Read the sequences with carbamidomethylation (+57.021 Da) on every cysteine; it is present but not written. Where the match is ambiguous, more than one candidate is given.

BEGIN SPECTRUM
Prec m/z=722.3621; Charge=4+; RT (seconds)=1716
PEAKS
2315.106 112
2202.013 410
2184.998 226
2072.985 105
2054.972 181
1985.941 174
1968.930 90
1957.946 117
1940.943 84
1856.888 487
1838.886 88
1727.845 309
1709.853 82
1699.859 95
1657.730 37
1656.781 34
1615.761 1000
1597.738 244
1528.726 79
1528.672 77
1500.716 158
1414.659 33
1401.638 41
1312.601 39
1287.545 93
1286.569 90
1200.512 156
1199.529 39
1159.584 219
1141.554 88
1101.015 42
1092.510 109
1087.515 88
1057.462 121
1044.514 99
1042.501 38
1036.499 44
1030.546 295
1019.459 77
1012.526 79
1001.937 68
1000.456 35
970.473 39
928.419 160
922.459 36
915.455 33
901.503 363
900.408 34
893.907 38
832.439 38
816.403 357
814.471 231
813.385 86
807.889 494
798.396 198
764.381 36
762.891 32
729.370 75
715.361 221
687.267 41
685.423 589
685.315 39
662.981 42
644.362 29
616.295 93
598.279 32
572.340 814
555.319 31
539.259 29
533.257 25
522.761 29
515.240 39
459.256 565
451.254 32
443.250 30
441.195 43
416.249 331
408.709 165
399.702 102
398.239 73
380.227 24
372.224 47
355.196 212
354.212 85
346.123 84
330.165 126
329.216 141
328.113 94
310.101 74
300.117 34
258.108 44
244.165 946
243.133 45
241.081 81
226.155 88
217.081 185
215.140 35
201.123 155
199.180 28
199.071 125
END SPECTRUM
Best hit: SLKSPSDTLDGRNENLQ(+0.98)ESEILSQPK
How sure: confident, 98%
Alternatives: nothing close
PTMs: deamidation on Q17
Chemical formula: C120H200N34O48
Calculated monoisotopic mass: 2885.4254 Da
Intensity explained: 76%
Species: Homo sapiens
Measured neutral mass: 2885.419 Da
Peak assignments: 244.165 y2 | 572.340 y5 | 685.423 y6 | 459.256 y4 | 807.889 b15^2 | 1856.888 b17 | 2202.013 b20 | 901.503 y8 | 816.403 b8 | 416.249 b4 | 1727.845 b16 | 1030.546 y9 | 1597.738 b15-NH3 | 814.471 y7 | 2184.998 b20-NH3 | 715.361 b7 | 1159.584 y10 | 355.196 y3-NH3 | 798.396 b8-H2O | 217.081 DT internal | 2054.972 b19-H2O | 1985.941 b18 | 408.709 b8^2 | 1500.716 b14 | 201.123 b2 | 329.216 b3 | 330.165 DTL internal | 199.071 DT-H2O internal | 1957.946 y17 | 2315.106 b21 | 1092.510 b20-H2O^2 | 2072.985 b19 | 399.702 b8-H2O^2 | 1044.514 b10 | 1699.859 a16 | 328.113 Q(+0.98)ES-H2O internal | 1968.930 b18-NH3 | 1141.554 y10-H2O | 1838.886 b17-H2O | 226.155 y2-H2O | 354.212 y3-H2O | 1940.943 y17-NH3 | 346.123 Q(+0.98)ES internal | 1709.853 b16-H2O | 1012.526 y9-H2O | 398.239 b4-H2O | 372.224 y3 | 243.133 LQ(+0.98) internal | 970.473 y17-H2O^2 | 215.140 TL internal | 300.117 PSD internal | 451.254 y8^2 | 555.319 y5-NH3 | 443.250 SEIL internal | 522.761 b10^2

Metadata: Derived from Homo sapiens. Proteolysis was carried out with trypsin. Precursors were fragmented using HCD; instrument: Q Exactive.